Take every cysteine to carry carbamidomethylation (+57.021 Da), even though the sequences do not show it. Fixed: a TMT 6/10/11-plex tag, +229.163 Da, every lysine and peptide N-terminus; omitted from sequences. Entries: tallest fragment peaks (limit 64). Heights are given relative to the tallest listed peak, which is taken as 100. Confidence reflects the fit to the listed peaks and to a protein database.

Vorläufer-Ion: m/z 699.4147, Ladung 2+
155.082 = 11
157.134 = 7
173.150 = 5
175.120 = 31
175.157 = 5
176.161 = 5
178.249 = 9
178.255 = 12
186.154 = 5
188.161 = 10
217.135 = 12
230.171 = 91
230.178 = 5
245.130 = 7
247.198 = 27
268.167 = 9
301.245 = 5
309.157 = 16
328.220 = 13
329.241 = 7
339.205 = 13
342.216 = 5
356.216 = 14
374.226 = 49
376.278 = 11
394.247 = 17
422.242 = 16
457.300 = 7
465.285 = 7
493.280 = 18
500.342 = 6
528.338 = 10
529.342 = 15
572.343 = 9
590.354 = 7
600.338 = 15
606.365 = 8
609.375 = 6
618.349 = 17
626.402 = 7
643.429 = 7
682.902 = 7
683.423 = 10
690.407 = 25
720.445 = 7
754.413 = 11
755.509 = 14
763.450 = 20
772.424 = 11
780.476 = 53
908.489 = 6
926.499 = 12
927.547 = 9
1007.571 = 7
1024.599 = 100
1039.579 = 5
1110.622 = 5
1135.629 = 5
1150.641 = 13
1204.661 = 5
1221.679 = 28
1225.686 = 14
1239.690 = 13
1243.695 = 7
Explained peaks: nothing assigned
Potential peptides: no reliable match
Neutral mass: 1396.815 Da

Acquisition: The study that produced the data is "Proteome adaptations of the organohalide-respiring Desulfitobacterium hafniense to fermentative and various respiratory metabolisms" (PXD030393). Biological source: Desulfitobacterium hafniense DCB-2. Digestion: trypsin. Precursors were fragmented using HCD; instrument: Orbitrap Fusion Lumos.